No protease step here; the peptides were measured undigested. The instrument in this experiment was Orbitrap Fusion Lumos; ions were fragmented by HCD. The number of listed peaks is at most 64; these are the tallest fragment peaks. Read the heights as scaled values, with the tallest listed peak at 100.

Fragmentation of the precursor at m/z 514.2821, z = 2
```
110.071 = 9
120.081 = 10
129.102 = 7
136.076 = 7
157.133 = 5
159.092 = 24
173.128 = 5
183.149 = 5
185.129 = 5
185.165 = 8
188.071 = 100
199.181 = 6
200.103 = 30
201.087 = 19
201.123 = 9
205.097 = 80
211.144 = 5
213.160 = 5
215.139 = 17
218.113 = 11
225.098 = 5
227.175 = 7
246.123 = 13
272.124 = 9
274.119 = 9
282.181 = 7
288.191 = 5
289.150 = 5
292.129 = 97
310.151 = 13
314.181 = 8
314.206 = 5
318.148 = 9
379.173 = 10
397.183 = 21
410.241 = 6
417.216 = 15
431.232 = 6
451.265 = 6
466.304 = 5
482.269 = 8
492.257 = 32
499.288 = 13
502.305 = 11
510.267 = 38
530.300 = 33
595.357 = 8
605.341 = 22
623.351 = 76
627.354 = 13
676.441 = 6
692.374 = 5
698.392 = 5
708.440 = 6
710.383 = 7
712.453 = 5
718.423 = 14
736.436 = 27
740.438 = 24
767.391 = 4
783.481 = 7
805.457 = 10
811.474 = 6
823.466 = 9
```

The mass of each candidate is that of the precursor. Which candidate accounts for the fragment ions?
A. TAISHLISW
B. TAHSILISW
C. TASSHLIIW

The peptide is TAHSILISW (B). b and y ions matched in the spectrum: 6 for A, 8 for B and 3 for C.

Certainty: secure
What each peak is: 110.071 = imm(H), 159.092 = imm(W), 173.128 = int(SI-CO), 199.181 = int(IL-CO), 201.123 = int(SI), 205.097 = y1, 225.098 = int(HS), 227.175 = int(IL), 274.119 = y2-H2O, 292.129 = y2, 310.151 = b3, 314.206 = int(SIL), 379.173 = b4-H2O, 397.183 = b4, 451.265 = int(HSIL), 482.269 = a5, 492.257 = b5-H2O, 510.267 = b5, 595.357 = a6, 605.341 = b6-H2O, 623.351 = b6, 708.440 = a7, 736.436 = b7, 805.457 = b8-H2O, 823.466 = b8